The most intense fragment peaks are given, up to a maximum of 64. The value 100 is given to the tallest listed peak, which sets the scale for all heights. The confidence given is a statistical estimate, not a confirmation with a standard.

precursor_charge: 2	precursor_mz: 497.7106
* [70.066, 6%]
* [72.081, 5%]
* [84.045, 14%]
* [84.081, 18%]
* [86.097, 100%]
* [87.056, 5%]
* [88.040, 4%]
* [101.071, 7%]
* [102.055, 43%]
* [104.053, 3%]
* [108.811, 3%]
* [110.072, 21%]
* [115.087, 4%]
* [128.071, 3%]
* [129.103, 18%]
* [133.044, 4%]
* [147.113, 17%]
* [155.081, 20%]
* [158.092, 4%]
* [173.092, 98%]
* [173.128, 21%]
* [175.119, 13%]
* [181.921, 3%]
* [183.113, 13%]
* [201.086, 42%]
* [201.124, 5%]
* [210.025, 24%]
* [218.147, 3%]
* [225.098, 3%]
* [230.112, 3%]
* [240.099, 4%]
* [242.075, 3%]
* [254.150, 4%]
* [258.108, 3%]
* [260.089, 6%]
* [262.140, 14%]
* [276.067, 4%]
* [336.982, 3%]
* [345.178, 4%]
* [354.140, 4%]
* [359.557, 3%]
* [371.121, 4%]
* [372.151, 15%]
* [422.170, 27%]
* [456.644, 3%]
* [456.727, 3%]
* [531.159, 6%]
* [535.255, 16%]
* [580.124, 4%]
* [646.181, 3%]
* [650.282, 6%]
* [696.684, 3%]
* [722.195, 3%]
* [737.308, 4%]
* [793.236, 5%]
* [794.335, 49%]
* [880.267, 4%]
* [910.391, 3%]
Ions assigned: 147.113 = y1 +K, 262.140 = y2 +D, 422.170 = y3 +C(cam), 535.255 = y4 +L, 650.282 = y5 +D, 737.308 = y6 +S, 794.335 = y7 +G, 201.086 = b2 +AE, 258.108 = b3 +G, 129.103 = y1-18, 240.099 = b3-18, 173.092 = a2, 230.112 = a3, 242.075 = int(GSD-18), 260.089 = int(GSD), 276.067 = int(C(cam)D), 84.045 = Imm-E-18, 84.081 = Imm-K-17, 86.097 = Imm-L/I, 88.040 = Imm-D, 102.055 = Imm-E, 133.044 = Imm-C(cam)
Proposed sequence: AEGSDLC(cam)DK (0.99)
Modified residues: carbamidomethylation on C7
Chemical formula: C38H63N11O18S
Monoisotopic mass: 993.4073 Da
Error: -0.7 ppm
Explained intensity: 68%
Neutral mass: 993.407 Da
Order not shown by the fragments: A1-E2

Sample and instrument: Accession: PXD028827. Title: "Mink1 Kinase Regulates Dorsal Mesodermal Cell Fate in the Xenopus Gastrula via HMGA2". Organism: Xenopus tropicalis. Recorded for this sample: material: whole embryo lysate, soluble fraction; genotype: wild type; treatment: uninjected control; time: stage 12. Instrument for these spectra: LTQ Orbitrap Elite.